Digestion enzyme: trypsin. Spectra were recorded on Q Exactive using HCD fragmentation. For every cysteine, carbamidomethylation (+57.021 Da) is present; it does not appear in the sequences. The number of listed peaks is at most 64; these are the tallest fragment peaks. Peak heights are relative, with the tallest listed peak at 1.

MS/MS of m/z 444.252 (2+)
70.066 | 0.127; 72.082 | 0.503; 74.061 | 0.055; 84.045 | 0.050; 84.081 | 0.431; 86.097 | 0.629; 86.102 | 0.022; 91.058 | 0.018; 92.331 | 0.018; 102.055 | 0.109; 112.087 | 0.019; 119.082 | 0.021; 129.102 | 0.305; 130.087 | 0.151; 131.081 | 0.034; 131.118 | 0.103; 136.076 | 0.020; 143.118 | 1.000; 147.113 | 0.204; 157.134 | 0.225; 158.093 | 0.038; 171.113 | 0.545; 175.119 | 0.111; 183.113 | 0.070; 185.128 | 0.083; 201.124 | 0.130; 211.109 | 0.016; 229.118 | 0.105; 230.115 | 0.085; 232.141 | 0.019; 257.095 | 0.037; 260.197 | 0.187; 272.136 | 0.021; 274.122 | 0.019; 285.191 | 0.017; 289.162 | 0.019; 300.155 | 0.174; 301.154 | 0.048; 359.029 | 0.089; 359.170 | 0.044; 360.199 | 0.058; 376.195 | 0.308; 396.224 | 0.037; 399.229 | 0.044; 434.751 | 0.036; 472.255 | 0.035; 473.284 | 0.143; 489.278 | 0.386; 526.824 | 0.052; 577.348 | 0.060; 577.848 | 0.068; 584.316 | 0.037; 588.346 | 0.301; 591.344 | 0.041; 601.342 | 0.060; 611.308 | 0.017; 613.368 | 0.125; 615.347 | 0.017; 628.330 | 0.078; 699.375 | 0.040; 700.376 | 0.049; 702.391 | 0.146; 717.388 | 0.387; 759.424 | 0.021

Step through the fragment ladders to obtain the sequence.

The precursor sits at m/z 444.252 with charge 2+, so the neutral mass is 886.489 Da.

y ions, from the C-terminus, starting at water plus a proton (19.018):
y1 175.119: +156.101 = R
y2 289.162: +114.043 = N
y3 376.195: +87.033 = S
y4 489.278: +113.083 = L/I
y5 588.346: +99.068 = V
y6 717.388: +129.042 = E
Beyond the last y ion, up to the whole peptide (MH+): 170.11 = maybe A + V, or G + L/I; order not shown

Stepping through the b ions from the N-terminus, beginning from a proton (1.007):
b2 171.113: +170.106 = maybe A + V, or G + L/I; order not shown
b3 300.155: +129.042 = E

These steps get as far as [170.106 Da]EVLSNR, leaving the gaps open. Mass does not tell L from I, so L stands for either.

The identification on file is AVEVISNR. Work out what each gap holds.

Gap 170.106 -> AV (170.106)
The peptide's calculated mass is 886.487 Da.

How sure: confident, 99%
Assigned peaks: y1 (175.119), y2 (289.162), y3 (376.195), y4 (489.278), y5 (588.346), y6 (717.388), b2 (171.113), b3 (300.155), y1-17 (158.093), y2-17 (272.136), y3-17 (359.170), y4-17 (472.255), y6-18 (699.375), a2 (143.118), internal-IS-18 (183.113), internal-IS (201.124), internal-VE-18 (211.109), internal-VE (229.118), imm(V) (72.082), imm(E-18) (84.045), imm(L/I) (86.097), imm(E) (102.055), imm(R-17) (112.087)